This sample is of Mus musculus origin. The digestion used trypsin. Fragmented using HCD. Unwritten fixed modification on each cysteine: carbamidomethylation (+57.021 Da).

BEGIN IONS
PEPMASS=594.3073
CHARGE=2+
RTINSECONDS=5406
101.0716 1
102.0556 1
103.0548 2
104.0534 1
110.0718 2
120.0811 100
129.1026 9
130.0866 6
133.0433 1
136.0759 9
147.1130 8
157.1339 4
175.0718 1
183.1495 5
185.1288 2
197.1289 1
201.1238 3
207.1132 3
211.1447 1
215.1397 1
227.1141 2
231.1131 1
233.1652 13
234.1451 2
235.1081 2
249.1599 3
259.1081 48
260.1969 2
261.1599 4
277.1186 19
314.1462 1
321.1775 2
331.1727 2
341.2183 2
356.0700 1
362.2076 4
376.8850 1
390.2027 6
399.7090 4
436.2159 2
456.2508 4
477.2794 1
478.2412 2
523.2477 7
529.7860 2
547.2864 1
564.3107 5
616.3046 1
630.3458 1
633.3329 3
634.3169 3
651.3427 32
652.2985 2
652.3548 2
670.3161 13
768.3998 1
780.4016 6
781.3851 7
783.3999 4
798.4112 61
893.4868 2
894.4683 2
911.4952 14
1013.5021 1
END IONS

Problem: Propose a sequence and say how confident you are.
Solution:
1) [Acetyl]-SFLFSSRSSK (prob. 0.99)

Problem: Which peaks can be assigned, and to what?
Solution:
ion	m/z
a1	102.0556
imm(F)	120.0811
y1-H2O	129.1026
y1-NH3	130.0866
y1	147.1130
internal-SS	175.0718
internal-FS-CO	207.1132
internal-FL-CO	233.1652
y2	234.1451
internal-FS	235.1081
b2-H2O	259.1081
internal-FL	261.1599
b2	277.1186
y3	321.1775
internal-SSR	331.1727
a3	362.2076
b3	390.2027
y7^2+	399.7090
y8^2+	456.2508
y4	477.2794
internal-FSSR	478.2412
y9^2+	529.7860
y5-NH3	547.2864
y5	564.3107
y6-H2O	633.3329
y6-NH3	634.3169
y6	651.3427
y7-H2O	780.4016
y7-NH3	781.3851
y7	798.4112
y8-H2O	893.4868
y8-NH3	894.4683
y8	911.4952

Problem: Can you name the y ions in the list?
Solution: y1, y2, y3, y4, y5, y6, y7, y8 and y9.

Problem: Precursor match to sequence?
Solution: Computed m/z 594.3064, giving +1.5 ppm error.